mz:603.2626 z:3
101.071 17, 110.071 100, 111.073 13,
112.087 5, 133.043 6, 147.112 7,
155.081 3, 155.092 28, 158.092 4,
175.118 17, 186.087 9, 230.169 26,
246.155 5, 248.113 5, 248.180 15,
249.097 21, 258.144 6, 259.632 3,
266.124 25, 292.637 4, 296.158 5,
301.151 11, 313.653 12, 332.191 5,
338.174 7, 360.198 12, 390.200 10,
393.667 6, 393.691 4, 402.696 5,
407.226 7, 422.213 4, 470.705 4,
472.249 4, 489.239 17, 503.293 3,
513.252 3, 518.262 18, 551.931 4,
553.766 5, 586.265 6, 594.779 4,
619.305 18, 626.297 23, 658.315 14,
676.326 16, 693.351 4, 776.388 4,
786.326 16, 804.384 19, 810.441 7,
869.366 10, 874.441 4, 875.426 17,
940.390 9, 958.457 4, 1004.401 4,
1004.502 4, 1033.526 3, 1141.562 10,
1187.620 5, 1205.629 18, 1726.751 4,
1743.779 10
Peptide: [TMT6plex]-C[Carbamidomethyl]QTGQAM[Oxidation]C[Carbamidomethyl]HENAR, good
Theoretical neutral mass: 1806.7763 Da
Precursor error: -5.7 ppm
Backbone bonds with an ion: 12 of 12
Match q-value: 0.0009
Protein: EGF-like domain-containing protein (NEMVEDRAFT_v1g22881, A7SBY9)
Protein positions: 216-228
Observed mass: 1806.766 Da
Cleavage: one end was not made by the enzyme
Order not shown by the fragments: none
Peak assignments:
| m/z | ion |
|---|---|
| 101.07 | imm(Q) |
| 110.07 | imm(H) |
| 111.07 | imm(H) 13C |
| 112.09 | imm(R-NH3) |
| 133.04 | imm(C(cam)) |
| 158.09 | y1-NH3 |
| 175.12 | y1 |
| 186.09 | internal GQ |
| 230.17 | tag ion |
| 246.16 | y2 |
| 313.65 | y5^2 |
| 360.20 | y3 |
| 390.20 | b1 |
| 393.67 | y6^2 |
| 489.24 | y4 |
| 518.26 | b2 |
| 619.31 | b3 |
| 626.30 | y5 |
| 658.32 | b4-H2O |
| 676.33 | b4 |
| 776.39 | a5 |
| 786.33 | y6 |
| 804.38 | b5 |
| 869.37 | y7-CH4SO |
| 875.43 | b6 |
| 958.46 | b7-CH4SO |
| 1004.40 | y8 |

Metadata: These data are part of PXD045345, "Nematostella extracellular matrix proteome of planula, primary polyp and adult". The material is from Nematostella vectensis. Recorded for this sample: material: decellularized mesoglea (extracellular matrix). Enzyme: trypsin. The peptides were measured on Q Exactive.